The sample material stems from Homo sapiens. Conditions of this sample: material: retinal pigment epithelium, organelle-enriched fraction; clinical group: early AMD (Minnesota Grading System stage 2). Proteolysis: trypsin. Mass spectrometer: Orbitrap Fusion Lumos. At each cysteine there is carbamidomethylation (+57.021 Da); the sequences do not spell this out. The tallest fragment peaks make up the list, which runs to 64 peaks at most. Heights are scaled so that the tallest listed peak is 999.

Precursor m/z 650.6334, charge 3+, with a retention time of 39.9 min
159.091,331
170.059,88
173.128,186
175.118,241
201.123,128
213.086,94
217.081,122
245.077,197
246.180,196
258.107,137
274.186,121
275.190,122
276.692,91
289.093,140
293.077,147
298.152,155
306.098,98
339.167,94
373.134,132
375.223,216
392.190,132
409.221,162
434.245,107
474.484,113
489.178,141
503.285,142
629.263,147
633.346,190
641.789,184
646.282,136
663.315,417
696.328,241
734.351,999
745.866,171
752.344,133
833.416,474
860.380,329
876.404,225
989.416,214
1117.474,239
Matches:
1) WKSDEVDEQVACQEVK: high, 99%
Mods: only the fixed ones
Formula: C82H128N22O31S
Calculated monoisotopic mass: 1948.8837 Da
Error: -2.7 ppm
Explained intensity: 60%
Backbone bonds with an ion: 9 of 15
Protein: A-kinase anchor protein 12 (AKAP12, Q02952)
Residues: 1510-1525
Neutral mass: 1948.878 Da
Matched peaks:
246.18	y2+
375.22	y3+
503.29	y4+
663.32	y5+
734.35	y6+
833.42	y7+
646.28	b5+
860.38	b7+
989.42	b8+
1117.47	b9+
298.15	b2-NH3+
629.26	b5-NH3+
217.08	int(DE-CO)
245.08	int(DE)
258.11	int(EQ)
373.13	int(DEQ)
489.18	int(ACQE)
159.09	imm. W